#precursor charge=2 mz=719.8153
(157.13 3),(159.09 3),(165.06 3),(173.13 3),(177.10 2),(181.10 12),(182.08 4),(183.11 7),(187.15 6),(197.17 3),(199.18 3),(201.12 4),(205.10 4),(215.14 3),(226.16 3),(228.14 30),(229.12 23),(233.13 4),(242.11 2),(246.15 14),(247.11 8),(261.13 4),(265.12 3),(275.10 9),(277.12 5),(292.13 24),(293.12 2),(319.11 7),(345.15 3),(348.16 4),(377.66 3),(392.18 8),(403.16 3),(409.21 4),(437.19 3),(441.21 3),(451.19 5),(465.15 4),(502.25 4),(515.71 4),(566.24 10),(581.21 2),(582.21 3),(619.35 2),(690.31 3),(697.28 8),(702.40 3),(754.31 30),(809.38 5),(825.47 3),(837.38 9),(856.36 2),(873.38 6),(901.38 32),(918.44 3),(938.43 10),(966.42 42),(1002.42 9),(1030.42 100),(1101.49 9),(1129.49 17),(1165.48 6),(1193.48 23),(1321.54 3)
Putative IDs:
1) RM[Oxidation]FDMGFEYQV	99%
Formula: C64H91N15O19S2 | Mass error: +7.2 ppm | Explained intensity: 76% | Cleavages seen: 7 of 10 | Protein match: ATP-dependent RNA helicase DDX42 (DDX42, Q86XP3) | Residues: 411-421 | Neutral mass: 1437.616 Da
Peak labels:
(157.13 3) <n/a>,(159.09 3) <n/a>,(165.06 3) <n/a>,(173.13 3) <n/a>,(177.10 2) <int GF-CO>,(181.10 12) <n/a>,(182.08 4) <n/a>,(183.11 7) <n/a>,(187.15 6) <n/a>,(197.17 3) <n/a>,(199.18 3) <n/a>,(201.12 4) <n/a>,(205.10 4) <int GF>,(215.14 3) <n/a>,(226.16 3) <n/a>,(228.14 30) <y2-H2O>,(229.12 23) <y2-NH3>,(233.13 4) <n/a>,(242.11 2) <n/a>,(246.15 14) <y2>,(247.11 8) <n/a>,(261.13 4) <n/a>,(265.12 3) <int EY-CO>,(275.10 9) <int EY-H2O>,(277.12 5) <int FE>,(292.13 24) <int YQ>,(293.12 2) <int EY>,(319.11 7) <n/a>,(345.15 3) <n/a>,(348.16 4) <n/a>,(377.66 3) <b6^2>,(392.18 8) <y3-NH3>,(403.16 3) <n/a>,(409.21 4) <y3>,(437.19 3) <n/a>,(441.21 3) <n/a>,(451.19 5) <b7^2>,(465.15 4) <n/a>,(502.25 4) <b4-CH4SO>,(515.71 4) <b8^2>,(566.24 10) <b4>,(581.21 2) <n/a>,(582.21 3) <n/a>,(619.35 2) <n/a>,(690.31 3) <b6-CH4SO>,(697.28 8) <b5>,(702.40 3) <n/a>,(754.31 30) <b6>,(809.38 5) <n/a>,(825.47 3) <n/a>,(837.38 9) <b7-CH4SO>,(856.36 2) <y7-NH3>,(873.38 6) <y7>,(901.38 32) <b7>,(918.44 3) <n/a>,(938.43 10) <n/a>,(966.42 42) <b8-CH4SO>,(1002.42 9) <a8>,(1030.42 100) <b8>,(1101.49 9) <n/a>,(1129.49 17) <b9-CH4SO>,(1165.48 6) <a9>,(1193.48 23) <b9>,(1321.54 3) <b10>

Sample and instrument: Species of origin: Homo sapiens. Protease treatment was omitted before the peptides were measured. Run on Q Exactive, fragmented with HCD.